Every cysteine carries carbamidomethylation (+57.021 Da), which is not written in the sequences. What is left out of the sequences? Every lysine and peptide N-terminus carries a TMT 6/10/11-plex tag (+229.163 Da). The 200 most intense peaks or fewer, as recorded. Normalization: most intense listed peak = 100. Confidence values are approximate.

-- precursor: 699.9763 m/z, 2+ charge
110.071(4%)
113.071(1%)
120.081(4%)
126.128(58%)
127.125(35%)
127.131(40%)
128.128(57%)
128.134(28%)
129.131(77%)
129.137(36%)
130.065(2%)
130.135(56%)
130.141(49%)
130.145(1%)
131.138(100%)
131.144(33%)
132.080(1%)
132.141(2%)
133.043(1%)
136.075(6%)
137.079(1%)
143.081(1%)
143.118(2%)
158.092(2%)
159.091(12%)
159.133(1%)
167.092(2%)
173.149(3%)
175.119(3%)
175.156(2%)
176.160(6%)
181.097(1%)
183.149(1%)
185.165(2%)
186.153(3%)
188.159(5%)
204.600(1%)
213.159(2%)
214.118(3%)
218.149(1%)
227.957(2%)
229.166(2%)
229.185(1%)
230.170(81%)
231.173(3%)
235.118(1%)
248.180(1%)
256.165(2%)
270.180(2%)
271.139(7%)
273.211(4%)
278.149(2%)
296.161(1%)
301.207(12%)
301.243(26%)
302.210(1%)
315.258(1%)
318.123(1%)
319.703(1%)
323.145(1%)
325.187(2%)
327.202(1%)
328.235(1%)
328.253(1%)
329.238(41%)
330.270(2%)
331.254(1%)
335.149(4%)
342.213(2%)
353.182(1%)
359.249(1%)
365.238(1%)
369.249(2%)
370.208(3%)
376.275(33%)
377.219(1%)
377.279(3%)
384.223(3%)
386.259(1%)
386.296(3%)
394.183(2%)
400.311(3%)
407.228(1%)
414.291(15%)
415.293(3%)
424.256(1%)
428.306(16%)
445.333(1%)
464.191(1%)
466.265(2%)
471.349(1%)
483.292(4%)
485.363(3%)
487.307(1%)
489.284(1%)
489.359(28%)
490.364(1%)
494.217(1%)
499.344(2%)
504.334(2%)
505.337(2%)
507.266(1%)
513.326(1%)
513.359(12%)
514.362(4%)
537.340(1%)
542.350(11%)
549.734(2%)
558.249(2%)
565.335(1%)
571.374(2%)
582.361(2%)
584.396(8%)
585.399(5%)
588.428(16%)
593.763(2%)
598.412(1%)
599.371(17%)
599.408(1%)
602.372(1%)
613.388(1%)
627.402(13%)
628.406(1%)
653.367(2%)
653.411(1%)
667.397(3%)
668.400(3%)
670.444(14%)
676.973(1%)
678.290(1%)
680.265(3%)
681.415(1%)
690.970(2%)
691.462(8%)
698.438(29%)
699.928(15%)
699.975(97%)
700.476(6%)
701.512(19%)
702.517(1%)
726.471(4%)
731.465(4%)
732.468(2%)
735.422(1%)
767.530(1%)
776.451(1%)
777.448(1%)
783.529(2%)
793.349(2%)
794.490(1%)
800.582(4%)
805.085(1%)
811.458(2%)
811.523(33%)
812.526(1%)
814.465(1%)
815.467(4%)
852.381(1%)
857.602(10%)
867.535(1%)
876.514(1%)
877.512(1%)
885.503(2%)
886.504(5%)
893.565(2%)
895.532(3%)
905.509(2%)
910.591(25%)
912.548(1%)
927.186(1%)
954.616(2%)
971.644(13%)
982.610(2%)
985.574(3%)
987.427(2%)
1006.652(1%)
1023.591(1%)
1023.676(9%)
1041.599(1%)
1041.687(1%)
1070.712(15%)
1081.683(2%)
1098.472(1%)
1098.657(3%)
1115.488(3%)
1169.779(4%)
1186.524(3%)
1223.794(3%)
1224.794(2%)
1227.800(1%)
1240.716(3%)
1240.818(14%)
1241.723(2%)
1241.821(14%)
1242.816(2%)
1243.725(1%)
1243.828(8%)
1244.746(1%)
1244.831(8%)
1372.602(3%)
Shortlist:
#1 VVNGVLVIK (confidence 99%)
Mods: only the fixed ones
Chemical formula: C60[13C]8H121N13[15N]2O15
Calculated monoisotopic mass: 1397.9376 Da
Mass error: +0.3 ppm
Matched intensity: 71%
Cleavages seen: 7 of 8
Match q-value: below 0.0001
Taxon: Drosophila melanogaster
Precursor neutral mass: 1397.938 Da
Peaks accounted for: y1 at 376.275 | y2 at 489.359 | y3 at 588.428 | y5 at 800.582 | y6 at 857.602 | y7 at 971.644 | y8 at 1070.712 | b1 at 329.238 | b2 at 428.306 | b3 at 542.350 | b4 at 599.371 | b6 at 811.523 | b7 at 910.591 | b8 at 1023.676 | y1-NH3 at 359.249 | y2-H2O at 471.349 | y7-NH3 at 954.616 | b5-NH3 at 681.415 | b6-NH3 at 794.490 | b7-NH3 at 893.565 | b8-NH3 at 1006.652 | a1 at 301.243 | a2 at 400.311 | a4 at 571.374 | a6 at 783.529 | parent-H2O^2 at 690.970 | parent-NH3^2 at 691.462 | parent^2 at 699.975 | internal VL-CO at 185.165 | internal VL at 213.159 | internal VN at 214.118 | internal GVL at 270.180 | internal VNG at 271.139 | internal GVLV at 369.249 | internal VNGV at 370.208 | internal NGVL at 384.223 | cleaved tag at 230.170 | tag reporter at 126.128 | tag reporter at 127.125 | tag reporter at 127.131 | tag reporter at 128.128 | tag reporter at 128.134 | tag reporter at 129.131 | tag reporter at 129.137 | tag reporter at 130.135 | tag reporter at 130.141 | tag reporter at 130.145 | tag reporter at 131.138 | tag reporter at 131.144 | tag reporter M+1 at 132.141 | cleaved tag M+1 at 231.173 | y1 M+1 at 377.279 | y2 M+1 at 490.364 | parent^2 M+1 at 700.476 | b6 M+1 at 812.526

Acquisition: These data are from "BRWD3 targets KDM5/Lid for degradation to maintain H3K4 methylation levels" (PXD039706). Sample organism: Drosophila melanogaster. Conditions of this sample: material: embryos; time: 18-24 h after egg laying; extract: anti-HA immunoprecipitation; mixed conditions: BRWD3-HA IP and Oregon-R control IP, 3 replicates each. enzyme=trypsin. The fragmentation method was HCD, and the measurements were made on Orbitrap Fusion.